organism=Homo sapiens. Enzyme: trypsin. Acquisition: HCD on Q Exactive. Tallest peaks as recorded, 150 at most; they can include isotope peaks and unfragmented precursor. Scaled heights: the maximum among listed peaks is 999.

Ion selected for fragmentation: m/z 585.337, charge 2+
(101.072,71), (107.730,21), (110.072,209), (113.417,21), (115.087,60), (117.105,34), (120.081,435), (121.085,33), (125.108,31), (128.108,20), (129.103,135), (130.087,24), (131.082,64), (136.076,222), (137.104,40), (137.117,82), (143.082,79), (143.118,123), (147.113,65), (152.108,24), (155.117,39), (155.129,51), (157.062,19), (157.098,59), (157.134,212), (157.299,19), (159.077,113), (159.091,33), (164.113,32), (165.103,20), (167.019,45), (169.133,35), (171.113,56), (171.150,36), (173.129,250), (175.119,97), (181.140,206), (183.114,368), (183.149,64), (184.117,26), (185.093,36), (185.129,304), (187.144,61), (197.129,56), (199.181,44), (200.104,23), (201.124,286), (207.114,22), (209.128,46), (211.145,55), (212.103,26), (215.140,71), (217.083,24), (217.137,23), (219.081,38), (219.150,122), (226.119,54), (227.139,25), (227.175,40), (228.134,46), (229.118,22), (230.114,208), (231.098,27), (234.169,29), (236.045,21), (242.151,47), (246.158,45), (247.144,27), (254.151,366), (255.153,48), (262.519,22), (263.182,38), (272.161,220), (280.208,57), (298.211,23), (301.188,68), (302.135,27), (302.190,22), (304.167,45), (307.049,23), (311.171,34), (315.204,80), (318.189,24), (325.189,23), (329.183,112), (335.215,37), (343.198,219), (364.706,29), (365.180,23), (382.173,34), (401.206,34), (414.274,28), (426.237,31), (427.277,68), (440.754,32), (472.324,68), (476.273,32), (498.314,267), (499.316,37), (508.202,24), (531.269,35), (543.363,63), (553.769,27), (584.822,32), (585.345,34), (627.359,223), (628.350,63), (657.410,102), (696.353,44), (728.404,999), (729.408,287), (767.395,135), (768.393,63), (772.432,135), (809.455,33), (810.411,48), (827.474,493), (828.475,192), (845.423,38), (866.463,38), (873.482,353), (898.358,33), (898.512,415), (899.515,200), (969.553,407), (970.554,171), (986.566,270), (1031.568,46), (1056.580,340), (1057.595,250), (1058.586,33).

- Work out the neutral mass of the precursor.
  Neutral mass = 2 × (m/z − 1.00728) = 1168.659 Da.

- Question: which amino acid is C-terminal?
  It is arginine (R).

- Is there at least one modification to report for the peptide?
  Yes. Reportable: a heavy SILAC label on R11.

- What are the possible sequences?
  LSAAVTEAFVR(+6.02) - 99%

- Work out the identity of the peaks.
  int AA-CO	115.087
imm. F	120.081
imm. F iso1	121.085
int SA-CO	131.082
int AA	143.082
int AV-CO	143.118
int SA	159.077
y1-NH3	164.113
int AV	171.113
a2	173.129
y1	181.140
b2-H2O	183.114
b2-H2O iso1	184.117
b2	201.124
int SAA-H2O	212.103
int FV-CO	219.150
int SAA	230.114
int TE	231.098
int AAV	242.151
int FV	247.144
b3-H2O	254.151
b3-H2O iso1	255.153
y2-NH3	263.182
b3	272.161
y2	280.208
int TEA	302.135
a4	315.204
b4-H2O	325.189
int SAAV	329.183
b4	343.198
y6++	364.706
int AVTE	401.206
y3	427.277
y8-H2O++	440.754
y9-H2O++	476.273
y4	498.314
y4 iso1	499.316
y5	627.359
y6	728.404
y6 iso1	729.408
y7-H2O	809.455
y7	827.474
y7 iso1	828.475
y8	898.512
y8 iso1	899.515
y9	969.553
y9 iso1	970.554
y10	1056.580

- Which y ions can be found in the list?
  y1, y2, y3, y4, y5, y6, y7, y8, y9 and y10.